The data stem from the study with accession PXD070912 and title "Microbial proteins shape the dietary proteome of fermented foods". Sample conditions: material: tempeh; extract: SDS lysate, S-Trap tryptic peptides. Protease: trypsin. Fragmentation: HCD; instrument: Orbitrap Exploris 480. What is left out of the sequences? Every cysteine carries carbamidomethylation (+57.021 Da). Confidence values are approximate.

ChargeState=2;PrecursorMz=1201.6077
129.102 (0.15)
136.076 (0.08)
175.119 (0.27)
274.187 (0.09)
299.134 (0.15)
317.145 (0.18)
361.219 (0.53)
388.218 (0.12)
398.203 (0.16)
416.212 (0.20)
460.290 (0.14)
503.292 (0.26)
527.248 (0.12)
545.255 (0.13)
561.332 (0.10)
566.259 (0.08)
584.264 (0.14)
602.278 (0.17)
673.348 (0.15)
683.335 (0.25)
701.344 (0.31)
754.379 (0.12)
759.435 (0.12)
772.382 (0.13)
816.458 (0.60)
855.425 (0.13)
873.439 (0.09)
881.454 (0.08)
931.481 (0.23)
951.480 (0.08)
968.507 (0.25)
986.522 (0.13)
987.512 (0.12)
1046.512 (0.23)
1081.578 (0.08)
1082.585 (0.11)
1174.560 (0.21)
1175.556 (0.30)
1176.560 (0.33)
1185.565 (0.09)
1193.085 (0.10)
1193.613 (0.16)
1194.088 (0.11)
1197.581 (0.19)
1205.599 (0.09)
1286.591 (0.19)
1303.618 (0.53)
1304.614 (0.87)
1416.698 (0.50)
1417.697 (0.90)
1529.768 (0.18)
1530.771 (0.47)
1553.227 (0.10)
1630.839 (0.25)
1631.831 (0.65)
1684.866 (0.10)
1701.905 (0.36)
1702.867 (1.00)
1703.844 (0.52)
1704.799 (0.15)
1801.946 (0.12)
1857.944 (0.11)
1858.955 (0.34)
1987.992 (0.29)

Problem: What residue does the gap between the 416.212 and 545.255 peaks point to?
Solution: Spacing 129.043 -> glutamate (E), residue mass 129.043.

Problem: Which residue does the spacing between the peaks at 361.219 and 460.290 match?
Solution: For a gap of 99.071, the match is valine (V), with residue mass 99.068.

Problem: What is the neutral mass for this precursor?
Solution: The value is 2401.201 Da, the product of (m/z − 1.00728) and 2.

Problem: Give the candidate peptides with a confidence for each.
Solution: GTSAVEGVATLIQEDDGPTTVSVR
Reliability: 99%
Other candidates: nothing close

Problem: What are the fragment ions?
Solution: y8 816.46; y3 361.22; y12 1303.62; y13 1416.70; y11 iso1 1176.56; b8 701.34; y11 1175.56; y1 175.12; y15 1630.84; b8-H2O 683.34; b11-H2O 968.51; y9 931.48; y10 1046.51; b5 416.21; y12-NH3 1286.59; b4 317.15; y14 1529.77; b7 602.28; b5-H2O 398.20; a8 673.35; b4-H2O 299.13; b7-H2O 584.26; y4 460.29; b10-H2O 855.43; b6 545.26; b9 772.38; b11 986.52; b9-H2O 754.38; b6-H2O 527.25; a5 388.22; y7 759.44; y18 1857.94; y5 561.33; parent-NH3²⁺ 1193.09; b10 873.44; y2 274.19; b12-H2O 1081.58

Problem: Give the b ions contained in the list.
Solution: b4, b5, b6, b7, b8, b9, b10 and b11.

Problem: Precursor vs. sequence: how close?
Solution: Using the theoretical m/z of 1201.6059, one obtains an error of +1.5 ppm.